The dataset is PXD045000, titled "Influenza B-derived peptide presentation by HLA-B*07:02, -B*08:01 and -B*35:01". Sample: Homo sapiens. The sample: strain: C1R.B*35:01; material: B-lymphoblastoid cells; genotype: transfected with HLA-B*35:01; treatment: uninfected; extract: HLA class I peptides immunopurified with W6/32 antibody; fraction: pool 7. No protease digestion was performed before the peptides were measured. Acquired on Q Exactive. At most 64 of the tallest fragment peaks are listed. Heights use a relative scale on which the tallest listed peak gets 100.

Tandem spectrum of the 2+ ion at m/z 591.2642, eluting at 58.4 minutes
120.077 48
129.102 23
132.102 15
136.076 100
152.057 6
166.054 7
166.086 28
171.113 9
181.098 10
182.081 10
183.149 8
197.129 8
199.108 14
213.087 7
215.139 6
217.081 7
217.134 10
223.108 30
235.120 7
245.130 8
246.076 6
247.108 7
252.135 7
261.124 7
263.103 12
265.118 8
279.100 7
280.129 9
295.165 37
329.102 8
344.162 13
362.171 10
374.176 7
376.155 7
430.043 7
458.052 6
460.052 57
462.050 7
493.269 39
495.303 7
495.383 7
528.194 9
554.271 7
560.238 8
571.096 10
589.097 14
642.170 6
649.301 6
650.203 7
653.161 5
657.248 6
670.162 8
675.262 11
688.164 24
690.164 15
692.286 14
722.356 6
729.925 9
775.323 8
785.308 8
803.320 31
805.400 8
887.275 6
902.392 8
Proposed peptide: FPEGEDQVNF
Est. probability: 0.99
Other possibilities: none in contention
Elemental formula: C53H72N12O19; Calculated mass: 1180.5037 Da; Share of listed intensity explained: 19%; Bonds covered: 7 of 9; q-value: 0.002; Taxon: Homo sapiens; Precursor neutral mass: 1180.514 Da; Order taken from the database: F1-P2, G4-E5
Assignments: 166.086 is y1; 217.134 is a2; 245.130 is b2; 263.103 is y2-NH3; 280.129 is y2; 362.171 is y3-NH3; 374.176 is b3; 560.238 is b5; 657.248 is b6-H2O; 675.262 is b6; 775.323 is a7; 785.308 is b7-H2O; 803.320 is b7; 902.392 is b8